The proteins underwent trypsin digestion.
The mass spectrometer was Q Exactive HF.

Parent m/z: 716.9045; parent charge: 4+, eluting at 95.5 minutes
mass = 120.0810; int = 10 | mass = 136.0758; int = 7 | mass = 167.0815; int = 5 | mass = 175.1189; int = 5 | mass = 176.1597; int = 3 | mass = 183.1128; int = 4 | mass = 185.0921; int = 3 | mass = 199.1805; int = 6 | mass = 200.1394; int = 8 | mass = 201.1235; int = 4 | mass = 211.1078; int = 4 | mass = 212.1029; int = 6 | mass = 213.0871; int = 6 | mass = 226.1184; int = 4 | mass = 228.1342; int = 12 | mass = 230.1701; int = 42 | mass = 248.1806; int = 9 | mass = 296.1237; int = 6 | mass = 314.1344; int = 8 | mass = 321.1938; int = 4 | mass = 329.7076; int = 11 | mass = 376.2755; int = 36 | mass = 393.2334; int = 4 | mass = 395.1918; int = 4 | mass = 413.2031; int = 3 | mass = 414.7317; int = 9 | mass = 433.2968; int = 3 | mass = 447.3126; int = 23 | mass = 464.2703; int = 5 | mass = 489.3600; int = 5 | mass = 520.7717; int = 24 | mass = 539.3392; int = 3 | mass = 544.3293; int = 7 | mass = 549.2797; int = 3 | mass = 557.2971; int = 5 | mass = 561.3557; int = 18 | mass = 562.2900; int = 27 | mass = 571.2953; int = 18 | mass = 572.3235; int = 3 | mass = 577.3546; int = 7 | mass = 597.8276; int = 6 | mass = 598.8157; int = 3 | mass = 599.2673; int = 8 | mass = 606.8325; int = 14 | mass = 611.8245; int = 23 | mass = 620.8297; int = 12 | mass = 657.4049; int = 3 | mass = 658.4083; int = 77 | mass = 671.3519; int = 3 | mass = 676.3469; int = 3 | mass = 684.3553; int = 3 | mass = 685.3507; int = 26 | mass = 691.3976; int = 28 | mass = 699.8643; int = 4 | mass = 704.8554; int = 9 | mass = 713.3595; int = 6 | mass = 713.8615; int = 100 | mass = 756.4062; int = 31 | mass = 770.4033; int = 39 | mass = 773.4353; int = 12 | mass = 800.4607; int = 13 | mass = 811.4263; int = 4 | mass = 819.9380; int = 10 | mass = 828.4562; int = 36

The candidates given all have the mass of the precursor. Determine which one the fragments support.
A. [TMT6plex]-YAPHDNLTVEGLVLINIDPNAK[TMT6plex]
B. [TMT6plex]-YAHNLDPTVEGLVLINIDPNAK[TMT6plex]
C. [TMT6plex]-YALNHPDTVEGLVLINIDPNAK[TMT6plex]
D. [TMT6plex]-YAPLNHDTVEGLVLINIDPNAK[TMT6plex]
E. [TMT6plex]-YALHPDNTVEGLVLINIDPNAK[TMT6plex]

C - [TMT6plex]-YALNHPDTVEGLVLINIDPNAK[TMT6plex]. b and y ion matches: 15 for A, 17 for B, 19 for C, 15 for D and 16 for E.

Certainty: near certain
Peak identities: 376.28 [y1] | 447.31 [y2] | 561.36 [y3] | 658.41 [y4] | 329.71 [y4^2] | 773.44 [y5] | 393.23 [b1] | 464.27 [b2] | 577.35 [b3] | 691.40 [b4] | 828.46 [b5] | 414.73 [b5^2] | 520.77 [b7^2] | 571.30 [b8^2] | 620.83 [b9^2] | 685.35 [b10^2] | 713.86 [b11^2] | 770.40 [b12^2] | 819.94 [b13^2] | 544.33 [y3-NH3] | 321.19 [y4-NH3^2] | 756.41 [y5-NH3] | 811.43 [b5-NH3] | 562.29 [b8-H2O^2] | 611.82 [b9-H2O^2] | 676.35 [b10-H2O^2] | 704.86 [b11-H2O^2] | 800.46 [a5] | 183.11 [int(TV-H2O)] | 185.09 [int(PD-CO)] | 200.14 [int(LN-CO)] | 201.12 [int(TV)] | 212.10 [int(PN)] | 213.09 [int(PD)] | 228.13 [int(LN)] | 296.12 [int(PDT-H2O)] | 314.13 [int(PDT)] | 413.20 [int(PDTV)] | 599.27 [int(PDTVEG)] | 136.08 [immonium Y] | 230.17 [intact tag]